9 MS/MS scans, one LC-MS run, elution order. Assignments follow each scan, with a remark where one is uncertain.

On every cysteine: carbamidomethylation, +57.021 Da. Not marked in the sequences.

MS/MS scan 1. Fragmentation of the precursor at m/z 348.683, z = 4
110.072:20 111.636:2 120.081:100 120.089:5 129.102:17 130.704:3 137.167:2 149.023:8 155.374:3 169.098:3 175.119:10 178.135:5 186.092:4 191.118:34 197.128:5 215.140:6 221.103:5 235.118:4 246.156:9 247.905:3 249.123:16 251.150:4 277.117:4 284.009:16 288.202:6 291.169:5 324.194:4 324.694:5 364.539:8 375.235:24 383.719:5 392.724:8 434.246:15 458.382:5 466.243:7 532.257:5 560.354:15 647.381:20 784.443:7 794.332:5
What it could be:
- AFELM(+15.99)HSGKSIR, confident, 99%
Calculated mass: 1390.7027 Da; Share of listed intensity explained: 68%; Backbone bonds with an ion: 7 of 11; Taxon: Homo sapiens; Precursor neutral mass: 1390.703 Da
Fragment ions: 175.119 y1; 288.202 y2; 375.235 y3; 560.354 y5; 647.381 y6; 324.194 y6 2+; 784.443 y7; 392.724 y7 2+; 466.243 y8 2+; 383.719 y7-H2O 2+; 434.246 y8-CH4SO 2+; 191.118 a2; 249.123 int. FE-CO; 277.117 int. FE; 110.072 Imm-H; 120.081 Imm-F

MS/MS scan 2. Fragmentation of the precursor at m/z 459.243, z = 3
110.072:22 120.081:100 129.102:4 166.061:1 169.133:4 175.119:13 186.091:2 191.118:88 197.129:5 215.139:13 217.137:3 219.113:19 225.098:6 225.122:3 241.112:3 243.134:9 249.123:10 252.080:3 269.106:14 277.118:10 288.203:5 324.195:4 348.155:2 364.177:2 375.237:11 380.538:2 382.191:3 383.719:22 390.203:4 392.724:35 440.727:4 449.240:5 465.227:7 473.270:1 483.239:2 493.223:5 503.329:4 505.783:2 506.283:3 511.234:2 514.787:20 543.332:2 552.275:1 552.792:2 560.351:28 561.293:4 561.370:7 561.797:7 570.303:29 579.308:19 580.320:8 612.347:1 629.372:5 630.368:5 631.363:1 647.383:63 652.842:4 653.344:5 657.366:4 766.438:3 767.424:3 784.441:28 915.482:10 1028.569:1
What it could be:
- AFELMHSGKSIR, confident, 99%
Calculated mass: 1374.7078 Da; Share of listed intensity explained: 87%; Backbone bonds with an ion: 11 of 11; Taxon: Homo sapiens; Precursor neutral mass: 1374.707 Da
Fragment ions: 175.119 y1; 288.203 y2; 375.237 y3; 503.329 y4; 560.351 y5; 647.383 y6; 324.195 y6 2+; 784.441 y7; 392.724 y7 2+; 915.482 y8; 1028.569 y9; 514.787 y9 2+; 579.308 y10 2+; 652.842 y11 2+; 219.113 b2; 348.155 b3; 629.372 y6-H2O; 766.438 y7-H2O; 383.719 y7-H2O 2+; 449.240 y8-H2O 2+; 505.783 y9-H2O 2+; 570.303 y10-H2O 2+; 191.118 a2; 215.139 int. EL-CO; 225.098 int. HS; 225.122 int. EL-H2O; 241.112 int. MH-CO; 243.134 int. EL; 249.123 int. FE-CO; 269.106 int. MH; 277.118 int. FE; 382.191 int. LMH; 390.203 int. FEL; 511.234 int. ELMH; 110.072 Imm-H; 120.081 Imm-F; 653.344 y11 2+ isotope

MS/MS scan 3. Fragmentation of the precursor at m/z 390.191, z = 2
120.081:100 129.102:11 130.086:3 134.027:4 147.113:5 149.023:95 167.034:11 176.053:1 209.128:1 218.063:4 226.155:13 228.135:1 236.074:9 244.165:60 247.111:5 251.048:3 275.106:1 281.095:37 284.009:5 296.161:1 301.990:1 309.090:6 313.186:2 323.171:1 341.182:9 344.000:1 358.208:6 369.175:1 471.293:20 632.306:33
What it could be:
- FCLN(+0.98)PK, fairly confident, 95%
Calculated mass: 778.3684 Da; Share of listed intensity explained: 52%; Backbone bonds with an ion: 3 of 5; Taxon: Homo sapiens; Precursor neutral mass: 778.367 Da
Fragment ions: 147.113 y1; 244.165 y2; 632.306 y5; 129.102 y1-H2O; 130.086 y1-NH3; 226.155 y2-H2O; 341.182 y3-H2O; 120.081 Imm-F

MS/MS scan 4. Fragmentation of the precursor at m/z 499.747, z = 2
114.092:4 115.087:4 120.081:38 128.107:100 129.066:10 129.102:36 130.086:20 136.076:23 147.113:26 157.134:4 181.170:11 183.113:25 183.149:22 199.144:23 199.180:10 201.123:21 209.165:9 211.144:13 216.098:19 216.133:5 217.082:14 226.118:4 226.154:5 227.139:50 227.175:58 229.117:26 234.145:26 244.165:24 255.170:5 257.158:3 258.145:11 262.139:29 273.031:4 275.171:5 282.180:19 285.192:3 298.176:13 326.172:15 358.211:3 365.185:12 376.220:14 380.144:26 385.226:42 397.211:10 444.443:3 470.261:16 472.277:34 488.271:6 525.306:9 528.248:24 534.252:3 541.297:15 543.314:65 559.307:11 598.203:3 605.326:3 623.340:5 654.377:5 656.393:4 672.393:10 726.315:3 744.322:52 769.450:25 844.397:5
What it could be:
- (+42.01)-LVSEYMSK, confident, 99%
Calculated mass: 997.4790 Da; Share of listed intensity explained: 36%; Backbone bonds with an ion: 5 of 7; Taxon: Homo sapiens; Precursor neutral mass: 997.479 Da
Fragment ions: 147.113 y1; 234.145 y2; 365.185 y3; 528.248 y4; 744.322 y6; 255.170 b2; 129.102 y1-H2O; 130.086 y1-NH3; 216.133 y2-H2O; 726.315 y6-H2O; 128.107 a1; 227.175 a2; 380.144 int. SEY; 136.076 Imm-Y

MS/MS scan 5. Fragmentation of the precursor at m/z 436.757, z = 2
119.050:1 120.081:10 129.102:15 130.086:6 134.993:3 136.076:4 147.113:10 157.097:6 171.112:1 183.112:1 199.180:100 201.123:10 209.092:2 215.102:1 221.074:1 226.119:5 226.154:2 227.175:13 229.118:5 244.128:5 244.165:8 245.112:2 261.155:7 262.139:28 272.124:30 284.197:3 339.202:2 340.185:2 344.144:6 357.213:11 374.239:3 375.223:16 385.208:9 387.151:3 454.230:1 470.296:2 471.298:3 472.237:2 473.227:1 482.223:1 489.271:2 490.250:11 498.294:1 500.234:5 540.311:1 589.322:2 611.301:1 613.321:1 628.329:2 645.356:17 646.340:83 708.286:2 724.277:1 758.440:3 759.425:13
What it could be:
- IIGVDIN(+0.98)K, confident, 99%
Calculated mass: 871.5015 Da; Share of listed intensity explained: 81%; Backbone bonds with an ion: 7 of 7; Taxon: Homo sapiens; Precursor neutral mass: 871.499 Da
Fragment ions: 147.113 y1; 262.139 y2; 375.223 y3; 490.250 y4; 589.322 y5; 646.340 y6; 759.425 y7; 227.175 b2; 284.197 b3; 498.294 b5; 129.102 y1-H2O; 130.086 y1-NH3; 244.128 y2-H2O; 245.112 y2-NH3; 357.213 y3-H2O; 472.237 y4-H2O; 473.227 y4-NH3; 628.329 y6-H2O; 199.180 a2; 470.296 a5; 157.097 int. GV; 171.112 int. IG; 201.123 int. DI-CO; 215.102 int. VD; 229.118 int. DI; 272.124 int. GVD; 344.144 int. DIN(+0.98); 385.208 int. IGVD

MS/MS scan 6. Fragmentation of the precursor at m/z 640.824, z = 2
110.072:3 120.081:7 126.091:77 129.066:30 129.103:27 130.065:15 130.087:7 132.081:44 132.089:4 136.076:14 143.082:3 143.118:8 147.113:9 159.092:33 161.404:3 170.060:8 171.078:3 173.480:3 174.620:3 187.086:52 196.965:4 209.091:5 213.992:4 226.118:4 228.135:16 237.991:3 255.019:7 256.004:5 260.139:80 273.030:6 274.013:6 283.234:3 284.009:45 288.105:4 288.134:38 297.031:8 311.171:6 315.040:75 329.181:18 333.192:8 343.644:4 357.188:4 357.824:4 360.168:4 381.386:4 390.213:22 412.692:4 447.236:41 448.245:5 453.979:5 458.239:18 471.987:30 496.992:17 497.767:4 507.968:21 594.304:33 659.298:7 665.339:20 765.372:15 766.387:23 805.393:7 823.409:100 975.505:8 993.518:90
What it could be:
- TWK(+42.01)GTAFGGWK, confident, 99%
Calculated mass: 1279.6350 Da; Share of listed intensity explained: 59%; Backbone bonds with an ion: 9 of 10; Taxon: Homo sapiens; Precursor neutral mass: 1279.633 Da
Fragment ions: 147.113 y1; 333.192 y2; 390.213 y3; 447.236 y4; 594.304 y5; 665.339 y6; 766.387 y7; 823.409 y8; 993.518 y9; 288.134 b2; 458.239 b3; 129.103 y1-H2O; 130.087 y1-NH3; 805.393 y8-H2O; 975.505 y9-H2O; 260.139 a2; 228.135 int. K(+42.01)G; 311.171 int. K(+42.01)GT-H2O; 329.181 int. K(+42.01)GT; 120.081 Imm-F; 126.091 Imm-K(ac)-NH3; 143.118 Imm-K(ac); 159.092 Imm-W

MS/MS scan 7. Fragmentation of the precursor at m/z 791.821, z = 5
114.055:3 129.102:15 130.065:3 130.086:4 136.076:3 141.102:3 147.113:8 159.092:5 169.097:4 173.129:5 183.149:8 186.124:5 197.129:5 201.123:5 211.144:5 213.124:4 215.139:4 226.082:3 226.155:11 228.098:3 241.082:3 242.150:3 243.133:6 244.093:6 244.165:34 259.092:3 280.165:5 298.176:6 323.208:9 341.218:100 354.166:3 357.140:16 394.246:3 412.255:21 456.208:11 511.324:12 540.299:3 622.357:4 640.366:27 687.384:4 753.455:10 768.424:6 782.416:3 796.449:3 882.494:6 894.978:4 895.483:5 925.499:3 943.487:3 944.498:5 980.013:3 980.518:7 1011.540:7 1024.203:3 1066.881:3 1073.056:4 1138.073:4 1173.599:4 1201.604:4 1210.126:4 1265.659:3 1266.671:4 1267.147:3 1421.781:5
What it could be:
- DRMGTAGKVIKCKAAVLWEQKQ(+0.98)PFSIEEIEVAPPK, tentative, 45%
- DRMGTAGKVIKCKAAVLWEQ(+0.98)KQPFSIEEIEVAPPK, tentative, 40%
- DRMGTAGKVIKCKAAVLWEQKQPFSIEEIEVAPPK with an M+1 precursor, doubtful, 5%
Taxon: Homo sapiens; Precursor neutral mass: 3954.069 Da
Fragment ions (best match): 147.113 y1; 244.165 y2; 341.218 y3; 412.255 y4; 511.324 y5; 640.366 y6; 753.455 y7; 882.494 y8; 1011.540 y9; 944.498 b25 3+; 129.102 y1-H2O; 130.086 y1-NH3; 226.155 y2-H2O; 323.208 y3-H2O; 394.246 y4-H2O; 622.357 y6-H2O; 141.102 int. AP-CO; 169.097 int. AP; 173.129 int. SI-CO; 186.124 int. GK; 201.123 int. SI; 215.139 int. IE-CO; 241.082 int. EE-H2O; 242.150 int. AAV; 243.133 int. IE; 259.092 int. EE; 159.092 Imm-W

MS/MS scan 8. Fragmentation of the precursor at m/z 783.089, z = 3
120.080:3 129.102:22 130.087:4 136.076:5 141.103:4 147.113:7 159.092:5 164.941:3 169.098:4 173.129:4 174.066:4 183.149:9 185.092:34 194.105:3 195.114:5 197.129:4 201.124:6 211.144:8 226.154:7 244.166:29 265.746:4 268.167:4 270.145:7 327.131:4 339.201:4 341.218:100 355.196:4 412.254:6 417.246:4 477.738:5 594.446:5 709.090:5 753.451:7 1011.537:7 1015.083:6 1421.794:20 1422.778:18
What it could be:
- (+42.01)-AAVAWEAGKPLSIEEIEVAPPK, fairly confident, 90%
Calculated mass: 2346.2471 Da; Share of listed intensity explained: 78%; Backbone bonds with an ion: 9 of 21; Taxon: Homo sapiens; Precursor neutral mass: 2346.245 Da
Fragment ions: 147.113 y1; 244.166 y2; 341.218 y3; 412.254 y4; 753.451 y7; 1011.537 y9; 1421.794 y13; 185.092 b2; 355.196 b4; 129.102 y1-H2O; 130.087 y1-NH3; 226.154 y2-H2O; 141.103 int. AP-CO; 169.098 int. AP; 173.129 int. LS-CO; 183.149 int. PL-CO; 195.114 int. PP; 201.124 int. LS; 211.144 int. PL; 268.167 int. VAP; 159.092 Imm-W

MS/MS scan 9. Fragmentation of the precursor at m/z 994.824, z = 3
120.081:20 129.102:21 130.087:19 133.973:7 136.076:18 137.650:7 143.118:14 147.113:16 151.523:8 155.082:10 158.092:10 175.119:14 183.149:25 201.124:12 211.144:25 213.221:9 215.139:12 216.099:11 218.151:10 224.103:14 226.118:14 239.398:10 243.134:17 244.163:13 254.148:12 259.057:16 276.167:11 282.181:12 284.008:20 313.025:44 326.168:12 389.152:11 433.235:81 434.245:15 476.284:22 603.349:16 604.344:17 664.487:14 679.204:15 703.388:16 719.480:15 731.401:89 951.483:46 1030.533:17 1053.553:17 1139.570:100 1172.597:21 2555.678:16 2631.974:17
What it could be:
- IDDAAPPEKVCLIGCGFSTGYGAAVKTGK, tentative, 60%
- SLTLHGNPMEEEKGYRQYVLCTLSR with an M+1 precursor, doubtful, 10%
Different peptides fit this precursor.
Precursor neutral mass: 2981.450 Da
Fragment ions (best match): 147.113 y1; 129.102 y1-H2O; 130.087 y1-NH3; 201.124 a2; 120.081 Imm-F; 136.076 Imm-Y

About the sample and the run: The specimen is from Homo sapiens. The proteins underwent trypsin digestion. The peptide ions were fragmented by HCD.